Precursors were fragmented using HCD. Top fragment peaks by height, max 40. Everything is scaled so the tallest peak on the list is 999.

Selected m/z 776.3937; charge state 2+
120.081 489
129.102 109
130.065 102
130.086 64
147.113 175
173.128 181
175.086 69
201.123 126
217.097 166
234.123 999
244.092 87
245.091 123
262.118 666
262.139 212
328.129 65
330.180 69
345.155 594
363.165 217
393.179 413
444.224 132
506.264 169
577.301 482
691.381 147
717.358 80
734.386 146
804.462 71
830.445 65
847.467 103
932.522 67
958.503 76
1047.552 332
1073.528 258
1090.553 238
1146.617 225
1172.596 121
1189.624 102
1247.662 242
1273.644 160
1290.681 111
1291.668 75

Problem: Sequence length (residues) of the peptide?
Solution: The peptide has 13 residues.

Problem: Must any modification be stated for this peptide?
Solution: Yes: citrullination on R8.

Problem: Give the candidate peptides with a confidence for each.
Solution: NFTVDQIR[+0.9840]AIMDK
Confidence: near certain, 99%

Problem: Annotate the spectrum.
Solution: 234.12 a2, 262.12 b2, 345.16 b3-H2O, 120.08 imm F, 577.30 y5, 393.18 y3, 1073.53 y9-NH3, 1090.55 y9, 363.17 b3, 262.14 y2, 173.13 internal TV-CO, 147.11 y1, 506.26 y4, 734.39 y6, 444.22 b4-H2O, 201.12 internal TV, 245.09 b2-NH3, 1172.60 y10-NH3, 1290.68 y11, 129.10 y1-H2O, 847.47 y7, 1189.62 y10, 244.09 internal DQ, 717.36 y6-NH3, 958.50 y8-NH3, 830.45 y7-NH3, 130.09 y1-NH3